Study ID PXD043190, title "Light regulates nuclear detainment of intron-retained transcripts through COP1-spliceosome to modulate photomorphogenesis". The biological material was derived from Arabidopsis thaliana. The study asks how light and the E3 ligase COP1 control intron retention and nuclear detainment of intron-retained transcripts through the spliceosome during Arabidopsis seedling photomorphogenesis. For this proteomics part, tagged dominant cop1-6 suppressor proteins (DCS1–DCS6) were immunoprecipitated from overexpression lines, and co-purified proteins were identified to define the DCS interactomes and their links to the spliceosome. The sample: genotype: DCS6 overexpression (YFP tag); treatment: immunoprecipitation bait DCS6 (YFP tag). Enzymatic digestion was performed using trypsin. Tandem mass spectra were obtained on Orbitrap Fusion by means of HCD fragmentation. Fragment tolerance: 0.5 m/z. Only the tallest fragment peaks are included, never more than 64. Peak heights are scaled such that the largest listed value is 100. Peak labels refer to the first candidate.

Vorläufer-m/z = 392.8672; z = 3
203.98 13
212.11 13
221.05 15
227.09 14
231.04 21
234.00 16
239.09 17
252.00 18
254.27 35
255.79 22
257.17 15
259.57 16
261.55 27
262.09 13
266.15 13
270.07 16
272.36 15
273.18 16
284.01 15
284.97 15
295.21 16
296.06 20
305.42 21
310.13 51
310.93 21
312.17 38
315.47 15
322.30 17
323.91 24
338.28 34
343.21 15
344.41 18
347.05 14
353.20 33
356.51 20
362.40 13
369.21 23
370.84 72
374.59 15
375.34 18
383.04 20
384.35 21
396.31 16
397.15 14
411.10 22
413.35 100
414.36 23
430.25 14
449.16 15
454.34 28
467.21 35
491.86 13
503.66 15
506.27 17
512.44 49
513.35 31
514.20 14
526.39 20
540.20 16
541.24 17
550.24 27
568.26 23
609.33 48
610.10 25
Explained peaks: 512.44 [y4]; 609.33 [y5]; 312.17 [y2]; 467.21 [b6]; 353.20 [b4]; 568.26 [b7]; 384.35 [y7^2+]; 491.86 [y10^2+]; 266.15 [b3]
Best match: HGASGGTPVTHR (confidence 0.99)
Mods: none | Elemental formula: C48H77N19O16 | Calculated mass: 1175.5796 Da | Precursor error: +0.2 ppm | Bond coverage: 8 of 11 | Order not fixed by the main ion series: H1-G2, V9-T10, H11-R12